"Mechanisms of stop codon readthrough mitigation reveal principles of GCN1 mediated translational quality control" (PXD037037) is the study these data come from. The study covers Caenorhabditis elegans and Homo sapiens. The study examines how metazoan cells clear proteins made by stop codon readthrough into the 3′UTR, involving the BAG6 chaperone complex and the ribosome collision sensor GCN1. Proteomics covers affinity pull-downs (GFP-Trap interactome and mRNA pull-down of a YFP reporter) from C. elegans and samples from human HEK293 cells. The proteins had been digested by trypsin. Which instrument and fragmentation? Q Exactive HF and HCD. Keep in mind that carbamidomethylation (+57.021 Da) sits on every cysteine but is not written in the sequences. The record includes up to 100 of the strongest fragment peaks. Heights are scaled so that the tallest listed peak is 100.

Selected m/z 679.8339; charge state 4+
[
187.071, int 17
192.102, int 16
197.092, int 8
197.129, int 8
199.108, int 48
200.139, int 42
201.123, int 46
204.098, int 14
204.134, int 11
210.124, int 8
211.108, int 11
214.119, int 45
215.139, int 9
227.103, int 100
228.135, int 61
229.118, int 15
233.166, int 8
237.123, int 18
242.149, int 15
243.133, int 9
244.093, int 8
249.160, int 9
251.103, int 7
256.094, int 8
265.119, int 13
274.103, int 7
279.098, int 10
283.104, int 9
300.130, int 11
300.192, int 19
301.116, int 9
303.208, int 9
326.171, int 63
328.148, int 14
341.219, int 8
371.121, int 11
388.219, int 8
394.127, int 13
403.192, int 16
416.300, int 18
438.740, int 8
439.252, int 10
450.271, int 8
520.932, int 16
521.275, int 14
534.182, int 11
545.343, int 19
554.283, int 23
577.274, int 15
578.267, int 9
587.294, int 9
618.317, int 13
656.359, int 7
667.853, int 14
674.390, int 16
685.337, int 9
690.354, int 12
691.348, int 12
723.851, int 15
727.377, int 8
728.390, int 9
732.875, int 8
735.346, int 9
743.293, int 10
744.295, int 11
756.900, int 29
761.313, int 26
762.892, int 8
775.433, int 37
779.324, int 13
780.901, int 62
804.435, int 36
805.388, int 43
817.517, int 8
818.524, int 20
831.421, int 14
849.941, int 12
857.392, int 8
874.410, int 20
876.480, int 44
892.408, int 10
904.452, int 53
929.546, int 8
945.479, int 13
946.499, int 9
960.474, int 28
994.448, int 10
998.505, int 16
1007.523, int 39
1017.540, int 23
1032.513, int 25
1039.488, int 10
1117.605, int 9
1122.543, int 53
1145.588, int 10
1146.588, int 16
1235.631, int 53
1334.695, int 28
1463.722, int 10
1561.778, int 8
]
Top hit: QVYDDGTLYTPEVLDMTTEELRK
Reliability: 99%
Formula: C118H186N28O43S; Calculated mass: 2715.2949 Da; Mass error: +4.3 ppm; Matched intensity: 45%
Peaks accounted for: 200.139 [a(2)], 210.124 [b(2)-H2O], 211.108 [b(2)-NH3], 228.135 [b(2)], 256.094 [internal-DGT-H2O], 274.103 [internal-DGT], 326.171 [internal-PEV], 328.148 [internal-TPE], 388.219 [y(6)++], 394.127 [internal-YDD], 416.300 [y(3)], 438.740 [y(7)++], 439.252 [internal-PEVL], 520.932 [y(13)+++], 545.343 [y(4)], 554.283 [internal-PEVLD], 618.317 [y(10)++], 667.853 [y(11)++], 674.390 [y(5)], 723.851 [y(12)-NH3++], 761.313 [b(7)-H2O], 775.433 [y(6)], 779.324 [b(7)], 780.901 [y(13)++], 831.421 [y(14)++], 874.410 [b(8)-H2O], 876.480 [y(7)], 892.408 [b(8)], 904.452 [y(15)-NH3++], 1007.523 [y(8)], 1122.543 [y(9)], 1235.631 [y(10)], 1334.695 [y(11)], 1463.722 [y(12)]